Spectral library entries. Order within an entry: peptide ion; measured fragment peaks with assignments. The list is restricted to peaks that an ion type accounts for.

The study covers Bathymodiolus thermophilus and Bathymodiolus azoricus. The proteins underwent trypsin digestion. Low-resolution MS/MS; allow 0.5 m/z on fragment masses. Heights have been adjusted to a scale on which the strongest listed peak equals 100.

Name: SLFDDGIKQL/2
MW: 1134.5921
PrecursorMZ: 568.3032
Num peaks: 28
173.10 22 a2
201.19 24 b2
242.16 18 y2-H2O
260.19 23 y2
388.32 88 y3
389.38 11 y3 13C
463.33 15 b4
468.35 63 y8 2+
502.85 92 b9 2+
558.39 23 y5
559.55 100 p-H2O 2+
560.26 16 b5-H2O
635.27 9 b6
673.49 18 y6
730.36 28 b7-H2O
731.41 12 b7-H2O 13C
748.36 97 b7
749.38 25 b7 13C
788.46 35 y7
789.50 12 y7 13C
876.41 68 b8
877.41 20 b8 13C
918.56 23 y8-NH3
919.55 13 y8-NH3 13C
935.46 90 y8
936.45 36 y8 13C
1004.43 53 b9
1005.51 38 b9 13C
Confidence: secure

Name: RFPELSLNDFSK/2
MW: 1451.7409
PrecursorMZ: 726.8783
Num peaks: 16
381.40 36 y3
496.41 17 y4
643.44 37 b5
717.77 54 p-H2O 2+
810.69 24 y7
843.52 32 b7
923.56 18 y8
957.49 33 b8
1072.55 100 b9
1073.56 80 b9 13C
1149.65 16 y10
1219.59 38 b10
1220.64 25 b10 13C
1296.67 24 y11
1306.75 37 b11
1307.72 28 b11 13C
Confidence: secure